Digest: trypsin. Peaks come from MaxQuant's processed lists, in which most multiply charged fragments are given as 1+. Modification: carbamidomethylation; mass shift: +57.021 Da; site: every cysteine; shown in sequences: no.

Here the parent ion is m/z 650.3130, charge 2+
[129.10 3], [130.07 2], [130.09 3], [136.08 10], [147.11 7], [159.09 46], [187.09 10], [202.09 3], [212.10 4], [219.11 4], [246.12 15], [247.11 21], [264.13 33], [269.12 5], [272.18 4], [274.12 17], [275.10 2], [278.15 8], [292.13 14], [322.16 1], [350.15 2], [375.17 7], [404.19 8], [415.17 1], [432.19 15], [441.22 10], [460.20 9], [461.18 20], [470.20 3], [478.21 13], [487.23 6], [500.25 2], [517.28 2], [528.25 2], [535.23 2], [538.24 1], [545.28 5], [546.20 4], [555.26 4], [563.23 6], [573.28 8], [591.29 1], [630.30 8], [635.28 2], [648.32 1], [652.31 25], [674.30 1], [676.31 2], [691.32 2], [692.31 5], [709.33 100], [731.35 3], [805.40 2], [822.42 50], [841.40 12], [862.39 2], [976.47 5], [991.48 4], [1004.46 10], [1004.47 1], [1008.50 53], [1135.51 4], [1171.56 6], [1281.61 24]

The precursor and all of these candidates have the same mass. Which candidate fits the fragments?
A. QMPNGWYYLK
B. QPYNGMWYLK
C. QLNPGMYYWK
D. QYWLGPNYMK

Candidate D.

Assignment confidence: firm
Ion assignments: y1 147.11, y2 278.15, y3 441.22, y4 555.26, y5 652.31, y6 709.33, y7 822.42, y8 1008.50, y9 1171.56, b2 292.13, b3 478.21, b4 591.29, b5 648.32, y1-H2O 129.10, y1-NH3 130.09, y4-NH3 538.24, y5-NH3 635.28, y6-NH3 692.31, y7-NH3 805.40, y8-NH3 991.48, b2-H2O 274.12, b2-NH3 275.10, b3-H2O 460.20, b3-NH3 461.18, b4-H2O 573.28, b5-H2O 630.30, b7-H2O 841.40, b8-H2O 1004.46, b9-H2O 1135.51, a2 264.13, internal-PN 212.10, internal-GPN 269.12, internal-YW-CO 322.16, internal-YW 350.15, internal-PNY 375.17, internal-GPNY 432.19, immonium Y 136.08, immonium W 159.09